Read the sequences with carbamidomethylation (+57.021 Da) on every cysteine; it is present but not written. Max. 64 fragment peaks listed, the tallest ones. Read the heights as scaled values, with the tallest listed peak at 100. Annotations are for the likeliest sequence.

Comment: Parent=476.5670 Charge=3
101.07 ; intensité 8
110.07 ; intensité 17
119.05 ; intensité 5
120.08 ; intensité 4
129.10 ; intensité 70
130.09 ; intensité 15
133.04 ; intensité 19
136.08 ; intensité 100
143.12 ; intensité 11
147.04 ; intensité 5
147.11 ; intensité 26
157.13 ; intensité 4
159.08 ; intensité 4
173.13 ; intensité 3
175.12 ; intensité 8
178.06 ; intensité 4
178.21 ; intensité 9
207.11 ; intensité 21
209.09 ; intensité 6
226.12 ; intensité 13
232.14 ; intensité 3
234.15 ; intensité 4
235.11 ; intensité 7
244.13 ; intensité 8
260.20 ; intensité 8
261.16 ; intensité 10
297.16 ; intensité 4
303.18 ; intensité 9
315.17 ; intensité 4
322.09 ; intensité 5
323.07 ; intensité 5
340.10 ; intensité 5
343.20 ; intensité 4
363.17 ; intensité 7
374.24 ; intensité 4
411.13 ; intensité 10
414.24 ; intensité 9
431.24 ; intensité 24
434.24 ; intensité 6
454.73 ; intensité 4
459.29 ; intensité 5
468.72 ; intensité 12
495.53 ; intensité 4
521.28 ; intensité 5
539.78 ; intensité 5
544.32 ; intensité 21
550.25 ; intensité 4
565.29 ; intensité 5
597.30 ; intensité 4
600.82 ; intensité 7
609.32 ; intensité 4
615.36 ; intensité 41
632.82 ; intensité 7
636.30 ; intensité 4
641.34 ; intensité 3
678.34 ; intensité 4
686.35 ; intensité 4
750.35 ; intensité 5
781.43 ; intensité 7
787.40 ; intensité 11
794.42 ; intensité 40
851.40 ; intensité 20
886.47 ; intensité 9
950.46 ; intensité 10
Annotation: 129.10: y1-H2O+, 130.09: y1-NH3+, 136.08: immonium Y, 147.11: y1+, 207.11: a2+, 235.11: b2+, 244.13: y2-NH3+, 261.16: y2+, 315.17: int ADK, 343.20: int DKV, 374.24: y3+, 414.24: int ADKV, 521.28: y4+, 539.78: y9++, 565.29: y10-CH4SO++, 597.30: y10++, 600.82: y11-CH4SO++, 632.82: y11++, 636.30: y5+, 678.34: b6+, 686.35: y6-CH4SO+, 750.35: y6+, 787.40: y7-CH4SO+, 851.40: y7+, 886.47: y8-CH4SO+, 950.46: y8+
Top candidate: YADKVTNDM(ox)INK 99%
Modifications: oxidation on M9 | Formula: C60H98N16O22S | Monoisotopic mass: 1426.6762 Da | Bonds covered: 11 of 11 | Measured neutral mass: 1426.679 Da | Order taken from the database: none

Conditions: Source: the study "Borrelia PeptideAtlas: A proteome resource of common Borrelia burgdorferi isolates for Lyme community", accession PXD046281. This one is from Borreliella burgdorferi. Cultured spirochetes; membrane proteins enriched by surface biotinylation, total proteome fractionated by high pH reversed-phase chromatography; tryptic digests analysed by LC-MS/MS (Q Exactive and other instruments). Sample conditions: run type: fraction series; strain: B31-5A4; extract: total proteome, high pH reversed-phase fractionation; fraction: fraction 13.